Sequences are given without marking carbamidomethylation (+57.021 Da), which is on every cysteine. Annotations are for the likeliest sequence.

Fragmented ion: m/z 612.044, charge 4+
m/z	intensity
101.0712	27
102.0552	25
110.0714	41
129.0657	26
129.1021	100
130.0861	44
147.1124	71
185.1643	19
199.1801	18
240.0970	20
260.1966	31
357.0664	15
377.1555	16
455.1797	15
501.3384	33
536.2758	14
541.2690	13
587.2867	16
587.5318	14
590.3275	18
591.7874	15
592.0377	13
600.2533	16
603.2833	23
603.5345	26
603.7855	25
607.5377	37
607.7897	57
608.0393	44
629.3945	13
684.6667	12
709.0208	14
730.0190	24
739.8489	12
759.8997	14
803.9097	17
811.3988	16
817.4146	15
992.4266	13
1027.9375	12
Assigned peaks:
101.0712,imm(Q)
102.0552,a1
110.0714,imm(H)
129.0657,int(GA)
129.1021,y1-H2O
130.0861,y1-NH3
147.1124,y1
240.0970,b2-H2O
260.1966,y2
377.1555,b3-H2O
455.1797,b7-H2O++
501.3384,y5
607.5377,prec-H2O++++
607.7897,prec-NH3++++
608.0393,prec-NH3++++ M+1
629.3945,y6
730.0190,y18+++
759.8997,y13++
817.4146,y14++
1027.9375,b17-H2O++
Rank 1: EQHCKEDSERLM(ox)EQQGALLK
Match probability: 0.90
Calculated monoisotopic mass: 2444.1424 Da; Cleavages seen: 7 of 19; Protein's organism: Homo sapiens; Precursor neutral mass: 2444.147 Da; Stretches of unproven order: E1-Q2, H3-E6, S8-Q14, G16-L18

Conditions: The biological material was derived from Homo sapiens. Sample conditions: material: ejaculated spermatozoa. Proteolytic enzyme: trypsin. Fragmentation mode: HCD.